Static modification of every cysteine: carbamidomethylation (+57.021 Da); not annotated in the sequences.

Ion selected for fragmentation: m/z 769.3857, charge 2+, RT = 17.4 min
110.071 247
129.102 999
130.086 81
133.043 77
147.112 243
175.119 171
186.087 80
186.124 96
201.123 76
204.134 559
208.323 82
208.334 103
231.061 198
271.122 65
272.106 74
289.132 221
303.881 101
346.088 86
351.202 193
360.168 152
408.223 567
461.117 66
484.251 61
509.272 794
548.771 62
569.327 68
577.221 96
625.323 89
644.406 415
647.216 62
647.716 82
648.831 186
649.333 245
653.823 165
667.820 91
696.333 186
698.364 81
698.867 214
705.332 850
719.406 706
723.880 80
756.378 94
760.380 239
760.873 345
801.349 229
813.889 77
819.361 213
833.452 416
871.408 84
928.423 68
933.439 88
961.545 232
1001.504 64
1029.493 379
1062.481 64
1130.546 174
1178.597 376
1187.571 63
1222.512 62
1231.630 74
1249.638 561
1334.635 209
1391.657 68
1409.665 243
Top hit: KCAGCKNPITGFGK, confident
PTMs: only the fixed ones
Chemical formula: C65H108N20O19S2
Error: +1.8 ppm
Bonds covered: 11 of 13
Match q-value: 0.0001
Observed mass: 1536.757 Da
Order not fixed by the main ion series: G4-C5, P8-I9
Matched peaks:
| m/z | ion |
|---|---|
| 129.102 | y(1)-H2O |
| 130.086 | y(1)-NH3 |
| 133.043 | immonium C(cam) |
| 147.112 | y(1) |
| 186.124 | y(2)-H2O |
| 204.134 | y(2) |
| 271.122 | b(2)-H2O |
| 272.106 | b(2)-NH3 |
| 289.132 | b(2) |
| 351.202 | y(3) |
| 360.168 | b(3) |
| 408.223 | y(4) |
| 509.272 | y(5) |
| 577.221 | b(5) |
| 625.323 | y(12)++ |
| 667.820 | b(12)++ |
| 696.333 | b(13)++ |
| 705.332 | y(13)++ |
| 719.406 | y(7) |
| 760.380 | precursor-H2O++ |
| 760.873 | precursor-NH3++ |
| 801.349 | b(7)-H2O |
| 819.361 | b(7) |
| 833.452 | y(8) |
| 961.545 | y(9) |
| 1001.504 | a(9) |
| 1029.493 | b(9) |
| 1130.546 | b(10) |
| 1178.597 | y(11) |
| 1187.571 | b(11) |
| 1231.630 | y(12)-H2O |
| 1249.638 | y(12) |
| 1334.635 | b(12) |
| 1391.657 | b(13) |
| 1409.665 | y(13) |

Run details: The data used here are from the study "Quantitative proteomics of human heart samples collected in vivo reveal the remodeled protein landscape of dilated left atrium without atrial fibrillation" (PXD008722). Taxonomy: Homo sapiens. Cleavage enzyme: trypsin. The mass spectrometer used was Q Exactive, with HCD as the fragmentation method.